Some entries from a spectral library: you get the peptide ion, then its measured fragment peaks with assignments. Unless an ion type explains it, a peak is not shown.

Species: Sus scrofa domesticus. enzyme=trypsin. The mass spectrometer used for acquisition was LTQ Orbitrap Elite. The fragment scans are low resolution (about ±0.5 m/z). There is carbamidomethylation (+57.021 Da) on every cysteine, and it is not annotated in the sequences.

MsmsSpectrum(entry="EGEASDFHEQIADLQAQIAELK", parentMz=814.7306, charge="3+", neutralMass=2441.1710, mz_values=[772.34,900.59,715.31,1027.79,701.59,871.73,901.65,992.34,983.35,1112.58,1092.36,613.50,836.17,1128.95,1148.96,389.36,1411.74,460.46,1199.78,702.52,862.43,573.41,1013.72,706.64,622.39,935.76,371.37,657.20], intensity_values=[999,554,457,421,339,329,319,313,308,287,272,208,206,205,199,186,164,163,157,156,144,117,115,113,110,104,103,103], ann=["b14²⁺ or y7","y8","b13²⁺","b19²⁺","y6","b16²⁺","y8 M+1","b18²⁺","b18-H2O²⁺","b10-H2O","b20²⁺","b11-H2O²⁺","b15²⁺","y20²⁺ or y10","b21²⁺ or y21-NH3²⁺","y3","b13-H2O","y4","y11","y6 M+1","b16-H2O²⁺","y5","y9","b13-H2O²⁺","b11²⁺","b17²⁺","y3-H2O","y12²⁺ or y17³⁺"])
Match probability: 0.99

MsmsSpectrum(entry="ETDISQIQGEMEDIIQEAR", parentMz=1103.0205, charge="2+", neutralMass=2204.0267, mz_values=[1290.72,1418.79,1419.84,1291.70,844.58,1401.78,503.34,616.41,769.39,1532.00,973.64,1571.95,1532.96,1702.98,787.56,729.61,1589.96,915.51,1233.91,845.57,1747.02,1572.91,1960.02,1234.84,1659.89,974.59,1590.89,1402.91,1400.86,916.51,1232.83,1361.83,897.49], intensity_values=[999,485,438,375,351,266,250,245,210,192,185,176,155,145,138,109,102,100,89,87,85,84,76,74,72,63,60,56,55,55,52,50,48], ann=["y11","y12","y12 M+1","y11 M+1","y7","y12-NH3","y4","y5","b7-H2O","y13","y8","b14-H2O","y13 M+1","b15","b7","y6","b14","b8","y10","y7 M+1","y15","b14-H2O M+1","b17","y10 M+1","y14","y8 M+1","b14 M+1","y12-NH3 M+1","y12-H2O","b8 M+1","b11","b12","b8-H2O"])
Match probability: 0.99

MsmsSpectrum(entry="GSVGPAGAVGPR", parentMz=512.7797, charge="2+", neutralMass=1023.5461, mz_values=[440.91,503.49,391.29,724.47,329.18,781.51,469.26,556.36,451.30,428.29,782.52,301.08], intensity_values=[999,819,773,613,436,434,241,201,175,166,155,155], ann=["y10²⁺","prec-H2O²⁺","y9²⁺","y8","y3","y9","b6","y6","b6-H2O","y4","y9 M+1","b4"])
Match probability: 0.99